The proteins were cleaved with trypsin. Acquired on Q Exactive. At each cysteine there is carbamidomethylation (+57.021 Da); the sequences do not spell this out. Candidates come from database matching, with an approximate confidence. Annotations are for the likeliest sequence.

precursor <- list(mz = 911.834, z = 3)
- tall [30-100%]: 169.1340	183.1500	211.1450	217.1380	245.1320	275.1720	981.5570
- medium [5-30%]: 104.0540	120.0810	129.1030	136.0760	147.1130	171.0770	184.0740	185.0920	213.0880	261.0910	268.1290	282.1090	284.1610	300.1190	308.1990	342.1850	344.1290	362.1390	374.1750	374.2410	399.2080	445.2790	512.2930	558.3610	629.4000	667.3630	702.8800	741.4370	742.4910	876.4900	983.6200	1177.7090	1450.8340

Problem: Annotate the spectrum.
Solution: 104.05 M immonium, 129.10 y1-H2O, 147.11 y1, 183.15 int PI-CO, 185.09 int SP, 211.15 int PI, 217.14 a2, 245.13 b2, 261.09 int ME, 275.17 y3, 308.20 int PIP, 342.19 int PIM, 344.13 int MET-H2O, 362.14 int MET, 374.18 b3, 374.24 y4, 399.21 int PIMG, 445.28 y5, 512.29 int PIMGI, 558.36 y6, 629.40 y7, 742.49 y8, 876.49 y17++, 981.56 y19++, 983.62 y10, 1177.71 y12, 1450.83 y14

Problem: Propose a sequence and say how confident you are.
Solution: LMETSPIPIMGICLGHQLLALAVGAK, confident

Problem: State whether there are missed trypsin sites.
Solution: No.

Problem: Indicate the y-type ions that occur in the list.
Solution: y1, y3, y4, y5, y6, y7, y8, y10, y12, y14, y17 and y19.

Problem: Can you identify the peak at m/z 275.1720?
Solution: The ion observed at m/z 275.1720 is y3. It represents the last 3 residues (GAK), charge 1+.

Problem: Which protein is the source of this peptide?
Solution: Carbamoyl phosphate synthase arginine-specific small chain (arg-2, P22572), residues 297 to 322.